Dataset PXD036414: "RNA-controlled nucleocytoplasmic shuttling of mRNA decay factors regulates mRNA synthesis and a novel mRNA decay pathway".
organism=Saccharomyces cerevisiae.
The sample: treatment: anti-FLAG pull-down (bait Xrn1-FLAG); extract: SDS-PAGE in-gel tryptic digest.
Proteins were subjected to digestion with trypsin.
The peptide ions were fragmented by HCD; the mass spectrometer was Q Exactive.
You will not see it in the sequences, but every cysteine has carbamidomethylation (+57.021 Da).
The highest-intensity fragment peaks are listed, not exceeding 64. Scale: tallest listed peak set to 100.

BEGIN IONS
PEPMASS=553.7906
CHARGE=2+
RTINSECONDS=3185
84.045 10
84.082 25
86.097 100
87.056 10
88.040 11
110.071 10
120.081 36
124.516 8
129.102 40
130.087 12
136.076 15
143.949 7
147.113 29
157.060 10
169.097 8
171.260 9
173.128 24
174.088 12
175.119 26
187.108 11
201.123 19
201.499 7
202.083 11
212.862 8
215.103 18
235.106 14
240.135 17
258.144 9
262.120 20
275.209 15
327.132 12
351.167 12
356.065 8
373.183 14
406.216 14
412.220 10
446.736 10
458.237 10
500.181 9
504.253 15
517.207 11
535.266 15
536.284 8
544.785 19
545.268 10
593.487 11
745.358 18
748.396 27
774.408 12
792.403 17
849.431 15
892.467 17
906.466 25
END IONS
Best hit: VTGGRW(+31.99)KDR
Conf.: 0.70
Neutral mass: 1105.567 Da
Ion assignments:
84.082	K-NH3 immonium
88.040	D immonium
173.128	a2
175.119	y1
201.123	b2
240.135	b3-H2O
258.144	b3
504.253	y8++
544.785	p-H2O++
545.268	p-NH3++
774.408	y5-H2O
792.403	y5
849.431	y6